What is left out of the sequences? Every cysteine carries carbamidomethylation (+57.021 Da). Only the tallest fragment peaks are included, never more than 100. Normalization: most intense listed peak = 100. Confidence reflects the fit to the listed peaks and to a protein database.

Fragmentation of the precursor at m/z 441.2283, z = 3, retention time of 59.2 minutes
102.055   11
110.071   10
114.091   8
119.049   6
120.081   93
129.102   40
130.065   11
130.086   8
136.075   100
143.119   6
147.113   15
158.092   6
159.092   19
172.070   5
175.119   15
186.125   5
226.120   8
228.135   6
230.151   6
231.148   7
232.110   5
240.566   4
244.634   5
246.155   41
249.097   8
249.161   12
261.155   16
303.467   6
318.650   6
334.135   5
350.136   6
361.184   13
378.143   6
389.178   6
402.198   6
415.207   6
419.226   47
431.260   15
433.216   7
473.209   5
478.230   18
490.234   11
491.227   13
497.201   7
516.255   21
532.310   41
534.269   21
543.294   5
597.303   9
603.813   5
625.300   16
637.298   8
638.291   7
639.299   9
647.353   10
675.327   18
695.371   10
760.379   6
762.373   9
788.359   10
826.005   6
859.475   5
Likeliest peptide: ERFTLDEGLNK (99%)
Modifications: none
Calculated mass: 1320.6674 Da
Precursor mass error: -3.3 ppm
Bonds covered: 7 of 10
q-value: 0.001
Measured neutral mass: 1320.663 Da
Peak labels: 102.055 [a1+], 120.081 [immonium F], 129.102 [y1-H2O+], 130.086 [y1-NH3+], 147.113 [y1+], 261.155 [y2+], 415.207 [b3-H2O+], 431.260 [y4+], 433.216 [b3+], 516.255 [b4-H2O+], 534.269 [b4+], 647.353 [b5+], 675.327 [y6+], 762.373 [b6+]

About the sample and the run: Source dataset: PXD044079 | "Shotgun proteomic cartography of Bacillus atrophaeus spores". The sample material stems from Bacillus atrophaeus ATCC 9372. Experimental condition: strain: ATCC 9372; material: spores; extract: SDS-PAGE single band, trypsin digest. Enzyme: trypsin. Measured on Q Exactive HF.